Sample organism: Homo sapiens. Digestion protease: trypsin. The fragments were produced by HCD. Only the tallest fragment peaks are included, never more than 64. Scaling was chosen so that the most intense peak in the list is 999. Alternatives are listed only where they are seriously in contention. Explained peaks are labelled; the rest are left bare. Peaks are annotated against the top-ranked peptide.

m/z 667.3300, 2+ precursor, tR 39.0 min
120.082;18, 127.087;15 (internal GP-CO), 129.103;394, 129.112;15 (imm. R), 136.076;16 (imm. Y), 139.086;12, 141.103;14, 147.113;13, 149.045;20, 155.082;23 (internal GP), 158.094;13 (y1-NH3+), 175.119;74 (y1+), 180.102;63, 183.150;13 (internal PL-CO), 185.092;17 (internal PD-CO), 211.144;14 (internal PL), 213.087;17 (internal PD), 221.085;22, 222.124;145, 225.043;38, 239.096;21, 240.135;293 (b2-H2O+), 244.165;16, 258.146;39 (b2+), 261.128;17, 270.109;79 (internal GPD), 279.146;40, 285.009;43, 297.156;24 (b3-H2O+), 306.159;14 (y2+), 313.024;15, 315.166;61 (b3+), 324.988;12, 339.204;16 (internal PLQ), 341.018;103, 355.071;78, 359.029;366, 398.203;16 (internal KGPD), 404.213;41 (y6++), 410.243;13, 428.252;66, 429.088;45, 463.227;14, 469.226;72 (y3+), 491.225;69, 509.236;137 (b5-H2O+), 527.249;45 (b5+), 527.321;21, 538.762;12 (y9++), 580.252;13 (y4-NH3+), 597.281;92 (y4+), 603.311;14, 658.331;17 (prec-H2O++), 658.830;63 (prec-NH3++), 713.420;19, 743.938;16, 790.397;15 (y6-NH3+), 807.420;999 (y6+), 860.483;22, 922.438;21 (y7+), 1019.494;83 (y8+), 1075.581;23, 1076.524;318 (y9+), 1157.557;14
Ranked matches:
  EKGPDPLQYMR (confidence 0.99)
Matched intensity: 60%
Taxon: Homo sapiens
Precursor neutral mass: 1332.645 Da